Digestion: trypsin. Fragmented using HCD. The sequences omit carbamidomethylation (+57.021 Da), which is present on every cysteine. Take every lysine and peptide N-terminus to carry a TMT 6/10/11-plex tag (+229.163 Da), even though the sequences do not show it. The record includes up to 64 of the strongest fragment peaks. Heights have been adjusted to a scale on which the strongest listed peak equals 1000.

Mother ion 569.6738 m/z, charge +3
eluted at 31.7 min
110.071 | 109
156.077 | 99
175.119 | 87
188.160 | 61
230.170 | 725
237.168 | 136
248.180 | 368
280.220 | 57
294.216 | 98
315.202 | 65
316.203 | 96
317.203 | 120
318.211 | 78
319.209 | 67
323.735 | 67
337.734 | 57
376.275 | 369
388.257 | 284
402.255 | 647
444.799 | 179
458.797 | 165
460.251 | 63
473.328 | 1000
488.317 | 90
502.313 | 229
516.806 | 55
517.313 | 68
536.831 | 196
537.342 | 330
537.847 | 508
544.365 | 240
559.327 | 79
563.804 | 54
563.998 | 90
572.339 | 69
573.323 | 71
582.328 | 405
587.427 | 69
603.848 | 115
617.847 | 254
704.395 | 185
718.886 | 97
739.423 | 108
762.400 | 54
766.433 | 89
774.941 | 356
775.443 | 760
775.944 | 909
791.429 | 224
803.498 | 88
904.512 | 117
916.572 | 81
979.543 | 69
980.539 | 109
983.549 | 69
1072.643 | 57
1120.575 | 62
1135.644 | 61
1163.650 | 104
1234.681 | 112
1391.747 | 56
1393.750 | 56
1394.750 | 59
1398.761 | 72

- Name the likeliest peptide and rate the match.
  1. KSELSCAPK (0.99)

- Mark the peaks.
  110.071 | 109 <?>
156.077 | 99 <?>
175.119 | 87 <?>
188.160 | 61 <?>
230.170 | 725 <tag ion>
237.168 | 136 <y2^2>
248.180 | 368 <?>
280.220 | 57 <?>
294.216 | 98 <b1^2>
315.202 | 65 <?>
316.203 | 96 <?>
317.203 | 120 <?>
318.211 | 78 <?>
319.209 | 67 <?>
323.735 | 67 <?>
337.734 | 57 <b2^2>
376.275 | 369 <y1>
388.257 | 284 <?>
402.255 | 647 <b3^2>
444.799 | 179 <?>
458.797 | 165 <b4^2>
460.251 | 63 <?>
473.328 | 1000 <y2>
488.317 | 90 <?>
502.313 | 229 <b5^2>
516.806 | 55 <?>
517.313 | 68 <?>
536.831 | 196 <?>
537.342 | 330 <?>
537.847 | 508 <?>
544.365 | 240 <y3>
559.327 | 79 <?>
563.804 | 54 <?>
563.998 | 90 <parent-NH3^3>
572.339 | 69 <?>
573.323 | 71 <b6-H2O^2>
582.328 | 405 <b6^2>
587.427 | 69 <b1>
603.848 | 115 <?>
617.847 | 254 <b7^2>
704.395 | 185 <y4>
718.886 | 97 <?>
739.423 | 108 <?>
762.400 | 54 <?>
766.433 | 89 <?>
774.941 | 356 <?>
775.443 | 760 <?>
775.944 | 909 <?>
791.429 | 224 <y5>
803.498 | 88 <b3>
904.512 | 117 <y6>
916.572 | 81 <?>
979.543 | 69 <?>
980.539 | 109 <?>
983.549 | 69 <?>
1072.643 | 57 <?>
1120.575 | 62 <?>
1135.644 | 61 <?>
1163.650 | 104 <b6>
1234.681 | 112 <b7>
1391.747 | 56 <?>
1393.750 | 56 <?>
1394.750 | 59 <?>
1398.761 | 72 <?>

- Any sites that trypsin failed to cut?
  Count: 1. Location: after K1.

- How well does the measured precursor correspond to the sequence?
  The calculated value is m/z 569.6741, and the resulting error is -0.6 ppm.

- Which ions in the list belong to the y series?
  y1, y2, y3, y4, y5 and y6.

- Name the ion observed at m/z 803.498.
  The peak at m/z 803.498 is assigned to b3, which represents the first 3 residues (KSE), charge 1+.